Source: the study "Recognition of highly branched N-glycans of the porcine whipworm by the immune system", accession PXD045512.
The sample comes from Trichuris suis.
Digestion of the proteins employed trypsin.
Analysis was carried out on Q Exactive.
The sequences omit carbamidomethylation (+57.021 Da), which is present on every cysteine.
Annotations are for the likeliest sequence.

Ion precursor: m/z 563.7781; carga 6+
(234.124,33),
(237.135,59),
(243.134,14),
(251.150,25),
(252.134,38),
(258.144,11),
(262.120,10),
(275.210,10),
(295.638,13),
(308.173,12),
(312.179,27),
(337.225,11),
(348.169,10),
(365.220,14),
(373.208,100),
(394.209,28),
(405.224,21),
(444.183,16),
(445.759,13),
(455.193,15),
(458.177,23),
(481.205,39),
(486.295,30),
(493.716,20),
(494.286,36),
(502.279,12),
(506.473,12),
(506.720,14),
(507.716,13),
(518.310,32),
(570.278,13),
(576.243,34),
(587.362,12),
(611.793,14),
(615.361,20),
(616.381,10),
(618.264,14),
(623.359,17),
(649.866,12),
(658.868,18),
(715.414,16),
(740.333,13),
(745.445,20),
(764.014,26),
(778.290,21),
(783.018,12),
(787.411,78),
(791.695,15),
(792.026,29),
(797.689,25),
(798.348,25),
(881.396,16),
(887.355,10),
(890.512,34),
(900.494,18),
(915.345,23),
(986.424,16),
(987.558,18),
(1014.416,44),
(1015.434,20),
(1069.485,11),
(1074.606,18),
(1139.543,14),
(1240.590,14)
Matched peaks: 373.208 (y3 +PEK), 486.295 (y4 +I), 623.359 (y5 +H), 312.179 (y5++), 890.512 (y8 +PGI), 445.759 (y8++), 987.558 (y9 +P), 494.286 (y9++), 237.135 (b2 +HV), 481.205 (b4 +ED), 618.264 (b5 +H), 778.290 (b6 +C), 915.345 (b7 +H), 458.177 (b7++), 1014.416 (b8 +V), 507.716 (b8++), 576.243 (b9++ +H), 455.193 (b11+++ +PD), 740.333 (b19+++), 764.014 (b20+++ +A), 797.689 (b21+++ +T), 881.396 (b24+++ +PPG), 258.144 (y2-H2O), 348.169 (b3-H2O), 887.355 (a7), 986.424 (a8), 251.150 (IH internal), 252.134 (PPG internal), 308.173 (GIH internal), 365.220 (PPVA internal), 405.224 (PGIH internal), 502.279 (PPGIH internal), 518.310 (PGIHI internal), 615.361 (PPGIHI internal)
Sequences that fit: {"HVEDHCHVHPDADGYRPPVATPPGIHIPEK": 0.99}
Monoisotopic mass: 3376.6160 Da
Precursor error: +2.7 ppm
Intensity explained: 61%
Bond coverage: 16 of 29
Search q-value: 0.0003
Neutral mass: 3376.625 Da